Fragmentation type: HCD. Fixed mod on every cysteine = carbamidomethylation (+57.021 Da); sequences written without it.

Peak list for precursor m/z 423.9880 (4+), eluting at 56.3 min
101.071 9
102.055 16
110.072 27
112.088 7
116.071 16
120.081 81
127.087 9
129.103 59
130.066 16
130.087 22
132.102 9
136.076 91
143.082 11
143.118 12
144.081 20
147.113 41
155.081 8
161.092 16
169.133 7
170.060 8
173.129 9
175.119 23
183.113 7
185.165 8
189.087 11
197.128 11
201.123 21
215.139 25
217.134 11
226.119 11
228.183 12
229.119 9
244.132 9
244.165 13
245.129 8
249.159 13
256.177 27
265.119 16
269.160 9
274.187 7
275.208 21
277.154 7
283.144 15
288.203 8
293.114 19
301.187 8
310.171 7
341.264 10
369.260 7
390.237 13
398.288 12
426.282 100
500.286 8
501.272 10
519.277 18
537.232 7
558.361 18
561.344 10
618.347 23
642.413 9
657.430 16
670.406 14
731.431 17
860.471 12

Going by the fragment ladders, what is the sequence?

Precursor record: m/z 423.9880 | charge 4+ | neutral mass 1691.923 Da.

y series | from C-terminus | start H2O + H+ (19.018):
y1 147.113: +128.095 = K
y2 275.208: +128.095 = K
y3 390.237: +115.029 = D
y4 519.277: +129.040 = E
y5 618.347: +99.070 = V
y6 731.431: +113.084 = L/I
y7 860.471: +129.040 = E
MH+ - last y ion: 832.46 = a gap, left open

Reading the b ions from the N-terminus, with a proton (1.007) as the start:
b2 256.177: +255.170 = a gap, perhaps R + V
b3 369.260: +113.083 = L/I
b4 426.282: +57.022 = G
b6 670.406: +244.124 = a gap, perhaps F + P, or L/I + M

Given the precursor mass, the b ion at 670.406 and the y ion at 860.471 break bonds that are 163.06 apart: Y

Reading, N- to C-terminus: (255.170 Da)LG(244.124 Da)YELVEDKK (unresolved stretches are given as masses). L is written for L/I.

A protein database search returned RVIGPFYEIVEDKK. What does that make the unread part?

- RV: calculated 255.170, observed 255.170
- PF: calculated 244.121, observed 244.124
Its calculated mass is 1691.925 Da, and the precursor gives 1691.923.

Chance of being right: 99%
Peak labels:
- E immonium, 102.055
- R-NH3 immonium, 112.088
- b2-NH3^2+, 120.081
- int(GP-CO), 127.087
- y1-H2O, 129.103
- y1-NH3, 130.087
- Y immonium, 136.076
- y1, 147.113
- int(GP), 155.081
- int(VE-CO), 201.123
- int(PF-CO), 217.134
- a2, 228.183
- int(VE), 229.119
- int(PF), 245.129
- b2, 256.177
- int(YE-CO), 265.119
- y2, 275.208
- int(YE), 293.114
- a3, 341.264
- b3, 369.260
- y3, 390.237
- a4, 398.288
- b4, 426.282
- y4-H2O, 501.272
- y4, 519.277
- int(PFYE), 537.232
- y5, 618.347
- a6, 642.413
- b6, 670.406
- y6, 731.431
- y7, 860.471